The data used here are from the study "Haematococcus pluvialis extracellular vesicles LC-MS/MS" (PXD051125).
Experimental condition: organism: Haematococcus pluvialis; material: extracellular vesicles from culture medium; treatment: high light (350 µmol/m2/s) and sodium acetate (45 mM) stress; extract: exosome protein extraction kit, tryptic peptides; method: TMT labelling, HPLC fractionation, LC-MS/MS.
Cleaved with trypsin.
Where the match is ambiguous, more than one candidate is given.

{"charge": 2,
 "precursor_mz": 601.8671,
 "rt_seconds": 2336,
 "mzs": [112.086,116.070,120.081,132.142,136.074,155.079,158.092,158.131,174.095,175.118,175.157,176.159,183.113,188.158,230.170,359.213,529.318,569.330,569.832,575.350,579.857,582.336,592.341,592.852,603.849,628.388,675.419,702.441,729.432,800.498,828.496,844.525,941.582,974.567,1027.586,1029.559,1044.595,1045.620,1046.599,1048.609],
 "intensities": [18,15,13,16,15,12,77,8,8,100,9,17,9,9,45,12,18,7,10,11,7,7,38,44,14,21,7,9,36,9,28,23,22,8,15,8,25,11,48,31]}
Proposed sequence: (tmt)-EGLVTVLSR, 0.99
Modifications: a TMT 6/10/11-plex tag on the N-terminus | Elemental formula: C50[13C]4H96N13[15N]O16 | Calculated mass: 1201.7233 Da | Precursor error: -3.1 ppm | Observed mass: 1201.720 Da | Stretches of unproven order: G2-L3
Peak assignments: 112.086 (imm. R-NH3), 158.092 (y1-NH3), 175.118 (y1), 230.170 (whole tag), 359.213 (b1), 529.318 (b3), 575.350 (y5), 592.852 (precursor-H2O++), 628.388 (b4), 729.432 (b5), 828.496 (b6), 844.525 (y8), 941.582 (b7)